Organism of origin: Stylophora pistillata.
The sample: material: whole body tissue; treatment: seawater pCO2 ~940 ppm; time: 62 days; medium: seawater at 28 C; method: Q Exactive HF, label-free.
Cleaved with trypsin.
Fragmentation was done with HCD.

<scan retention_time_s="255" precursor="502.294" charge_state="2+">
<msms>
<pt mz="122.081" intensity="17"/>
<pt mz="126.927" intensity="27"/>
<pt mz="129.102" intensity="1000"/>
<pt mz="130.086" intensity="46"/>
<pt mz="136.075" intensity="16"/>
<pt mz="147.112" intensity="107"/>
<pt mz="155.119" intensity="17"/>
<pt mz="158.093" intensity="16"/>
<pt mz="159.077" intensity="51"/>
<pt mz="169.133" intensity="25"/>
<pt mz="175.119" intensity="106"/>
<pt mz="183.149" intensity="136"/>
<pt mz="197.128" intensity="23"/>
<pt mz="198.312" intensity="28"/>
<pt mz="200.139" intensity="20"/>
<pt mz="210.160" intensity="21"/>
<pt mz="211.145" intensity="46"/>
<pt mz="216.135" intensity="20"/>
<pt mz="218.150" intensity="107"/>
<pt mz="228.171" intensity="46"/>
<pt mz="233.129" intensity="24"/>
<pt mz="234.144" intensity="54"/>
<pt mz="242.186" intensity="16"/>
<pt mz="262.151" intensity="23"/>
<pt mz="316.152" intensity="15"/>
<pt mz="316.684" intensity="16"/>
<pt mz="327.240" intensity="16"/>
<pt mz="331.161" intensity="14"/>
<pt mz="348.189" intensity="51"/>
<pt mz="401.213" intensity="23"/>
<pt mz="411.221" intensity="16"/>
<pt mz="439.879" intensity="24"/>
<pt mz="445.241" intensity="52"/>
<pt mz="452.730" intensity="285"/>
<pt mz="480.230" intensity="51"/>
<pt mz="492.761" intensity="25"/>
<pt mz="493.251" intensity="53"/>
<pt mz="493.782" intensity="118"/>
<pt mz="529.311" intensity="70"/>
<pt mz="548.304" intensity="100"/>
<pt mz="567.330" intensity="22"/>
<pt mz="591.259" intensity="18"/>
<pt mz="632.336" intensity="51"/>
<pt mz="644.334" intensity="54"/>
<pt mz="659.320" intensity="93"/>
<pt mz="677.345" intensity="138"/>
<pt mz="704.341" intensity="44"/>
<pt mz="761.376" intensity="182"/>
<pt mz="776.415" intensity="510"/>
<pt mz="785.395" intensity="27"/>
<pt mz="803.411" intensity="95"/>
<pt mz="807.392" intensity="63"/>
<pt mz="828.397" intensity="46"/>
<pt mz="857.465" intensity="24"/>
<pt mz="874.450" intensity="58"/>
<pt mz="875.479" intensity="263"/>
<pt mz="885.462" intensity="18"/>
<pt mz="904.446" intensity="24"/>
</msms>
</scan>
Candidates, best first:
#1 KVVESLNSK (prob. 0.99)
PTMs: none | Chemical formula: C43H78N12O15 | Share of listed intensity explained: 56% | Protein match: V-SNARE coiled-coil homology domain-containing protein (AWC38_SpisGene1472, A0A2B4SWT0) | Order taken from the database: S5-L6
Assigned peaks:
y1-18: 129.102
y7: 776.415
y8: 875.479
y6: 677.345
p-17^2+: 493.782
y1: 147.112
y5: 548.304
y2: 234.144
y3: 348.189
y1-17: 130.086
b2-17: 211.145
b2: 228.171
b8: 857.465
b2-18: 210.160
y2-18: 216.135
b3: 327.240
internal VES: 316.152
y3-17: 331.161
Further peaks fit a co-eluting peptide: KAVLEEDAK (2+), giving b2 200.139, y2 218.150, y5 591.259, y6 704.341, y7 803.411, y8 874.450